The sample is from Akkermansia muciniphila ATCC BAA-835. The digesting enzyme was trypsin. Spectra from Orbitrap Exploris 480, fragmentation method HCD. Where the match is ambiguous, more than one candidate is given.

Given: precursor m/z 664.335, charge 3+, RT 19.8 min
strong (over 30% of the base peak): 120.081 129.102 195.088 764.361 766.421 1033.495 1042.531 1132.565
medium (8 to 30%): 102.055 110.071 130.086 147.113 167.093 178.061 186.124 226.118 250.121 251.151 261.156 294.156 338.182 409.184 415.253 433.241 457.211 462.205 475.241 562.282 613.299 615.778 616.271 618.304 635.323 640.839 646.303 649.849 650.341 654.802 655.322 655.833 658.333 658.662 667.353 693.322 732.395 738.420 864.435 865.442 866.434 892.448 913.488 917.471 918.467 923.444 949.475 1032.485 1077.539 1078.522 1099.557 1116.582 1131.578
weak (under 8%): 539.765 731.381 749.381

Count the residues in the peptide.
Peptide length = 18 residues.

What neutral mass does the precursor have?
In daltons, 1989.983, from (m/z − 1.00728) × 3.

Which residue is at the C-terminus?
Lysine (K)

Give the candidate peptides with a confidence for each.
NGERPLVFEGKAMETANK
Est. probability: 0.90

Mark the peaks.
E immonium 102.055
F immonium 120.081
y1-H2O 129.102
y1-NH3 130.086
y1 147.113
internal-GK 186.124
y2 261.156
y4 433.241
b4 457.211
y9²⁺ 475.241
y10²⁺ 539.765
y5 562.282
y11²⁺ 613.299
b12-H2O²⁺ 640.839
b12²⁺ 649.849
prec-H2O³⁺ 658.333
prec-NH3³⁺ 658.662
b6 667.353
y6 693.322
a7 738.420
y7 764.361
b7 766.421
y8 892.448
b8 913.488
y9 949.475
b9 1042.531
y10 1078.522
b10 1099.557

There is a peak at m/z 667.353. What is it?
m/z 667.353 = b6; the first 6 residues (NGERPL), charge 1+.

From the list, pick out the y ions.
y1, y2, y4, y5, y6, y7, y8, y9, y10 and y11.

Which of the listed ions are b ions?
b4, b6, b7, b8, b9, b10 and b12.